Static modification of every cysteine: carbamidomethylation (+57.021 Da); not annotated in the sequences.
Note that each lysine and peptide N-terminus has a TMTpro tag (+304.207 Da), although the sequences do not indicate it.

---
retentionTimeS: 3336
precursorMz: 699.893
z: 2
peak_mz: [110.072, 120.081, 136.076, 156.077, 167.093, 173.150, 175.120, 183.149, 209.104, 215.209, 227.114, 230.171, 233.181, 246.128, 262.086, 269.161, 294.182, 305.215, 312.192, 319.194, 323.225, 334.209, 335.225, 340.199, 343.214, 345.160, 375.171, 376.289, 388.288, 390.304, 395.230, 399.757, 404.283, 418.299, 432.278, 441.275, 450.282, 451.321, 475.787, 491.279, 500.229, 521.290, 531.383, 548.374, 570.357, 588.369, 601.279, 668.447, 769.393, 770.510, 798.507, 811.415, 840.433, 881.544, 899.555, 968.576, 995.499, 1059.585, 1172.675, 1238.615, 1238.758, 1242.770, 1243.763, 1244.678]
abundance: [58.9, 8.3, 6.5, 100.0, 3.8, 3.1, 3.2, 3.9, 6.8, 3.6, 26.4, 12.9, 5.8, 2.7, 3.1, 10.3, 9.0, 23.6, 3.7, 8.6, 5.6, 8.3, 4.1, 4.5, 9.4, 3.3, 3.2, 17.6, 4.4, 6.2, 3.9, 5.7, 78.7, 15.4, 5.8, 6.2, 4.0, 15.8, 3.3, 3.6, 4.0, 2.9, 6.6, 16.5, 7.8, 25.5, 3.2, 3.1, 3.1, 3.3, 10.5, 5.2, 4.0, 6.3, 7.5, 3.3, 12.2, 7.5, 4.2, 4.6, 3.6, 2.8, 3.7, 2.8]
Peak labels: [(110.072, "imm(H)"), (156.077, "y1"), (209.104, "y2-H2O"), (227.114, "y2"), (262.086, "internal TC"), (294.182, "internal PLT-H2O"), (305.215, "intact tag"), (312.192, "internal PLT"), (340.199, "y3"), (345.160, "internal CLA"), (375.171, "internal LTC"), (376.289, "a1"), (395.230, "internal PSPL"), (404.283, "b1"), (500.229, "y4"), (570.357, "b3-H2O"), (588.369, "b3"), (601.279, "y5"), (770.510, "a5"), (798.507, "b5"), (811.415, "y7"), (881.544, "b6-H2O"), (899.555, "b6"), (995.499, "y9"), (1059.585, "b7"), (1172.675, "b8")]
Sequence: VPSPLTCLAH
Est. probability: 99%
Molecular formula: C56[13C]7H104N14[15N]2O17S; Explained intensity: 66%; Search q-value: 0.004; From protein: Kelch repeat and BTB domain-containing protein 6 (KBTBD6, Q86V97); Protein positions: 369-378; Species: Homo sapiens; Order not fixed by the main ion series: P2-S3, P4-L5

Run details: The sample originates from Homo sapiens. Recorded for this sample: material: cells; health: childhood B cell precursor acute lymphoblastic leukemia; extract: soluble protein after heat treatment; fraction: 55. Peptides were generated by digestion with trypsin. Acquisition details: instrument Q Exactive HF, fragmentation HCD.